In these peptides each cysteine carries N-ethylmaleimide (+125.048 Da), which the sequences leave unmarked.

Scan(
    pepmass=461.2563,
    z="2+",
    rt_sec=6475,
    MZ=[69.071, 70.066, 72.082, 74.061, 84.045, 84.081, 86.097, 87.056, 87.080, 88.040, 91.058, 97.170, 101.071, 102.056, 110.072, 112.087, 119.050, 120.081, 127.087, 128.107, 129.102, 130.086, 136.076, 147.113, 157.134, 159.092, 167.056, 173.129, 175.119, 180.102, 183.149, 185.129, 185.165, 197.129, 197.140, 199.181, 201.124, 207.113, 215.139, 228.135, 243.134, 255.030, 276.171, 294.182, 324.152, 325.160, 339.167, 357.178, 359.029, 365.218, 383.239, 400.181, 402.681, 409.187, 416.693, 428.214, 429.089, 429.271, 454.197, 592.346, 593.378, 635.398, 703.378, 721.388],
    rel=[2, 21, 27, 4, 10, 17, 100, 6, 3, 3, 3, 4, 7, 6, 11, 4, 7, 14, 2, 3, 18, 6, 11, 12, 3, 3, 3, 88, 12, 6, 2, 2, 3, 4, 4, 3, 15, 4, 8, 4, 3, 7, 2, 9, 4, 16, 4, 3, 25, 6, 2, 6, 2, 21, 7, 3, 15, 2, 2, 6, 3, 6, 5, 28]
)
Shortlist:
1. SIENLAFK | very high, 99%
Modifications: none
Calculated mass: 920.4967 Da
Precursor error: +1.4 ppm
Protein match: Protein furry (fry, Q9VT28)
Identified fragments: 147.113 is y1, 294.182 is y2, 365.218 is y3, 592.346 is y5, 721.388 is y6, 201.124 is b2, 129.102 is y1-H2O, 130.086 is y1-NH3, 276.171 is y2-H2O, 703.378 is y6-H2O, 173.129 is a2, 157.134 is internal-LA-CO, 185.129 is internal-LA, 215.139 is internal-IE-CO, 228.135 is internal-NL, 243.134 is internal-IE, 339.167 is internal-IEN-H2O, 357.178 is internal-IEN, 428.214 is internal-ENLA, 84.045 is immonium E-H2O, 84.081 is immonium K-NH3, 86.097 is immonium L/I, 87.056 is immonium N, 102.056 is immonium E, 120.081 is immonium F

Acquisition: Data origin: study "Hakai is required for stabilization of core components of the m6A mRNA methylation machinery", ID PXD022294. This sample is of Drosophila melanogaster origin. The sample: strain: S2R+; material: cells; genotype: control knockdown (lacZ dsRNA). Protein digestion was performed with trypsin. Acquisition details: instrument Q Exactive Plus, fragmentation HCD.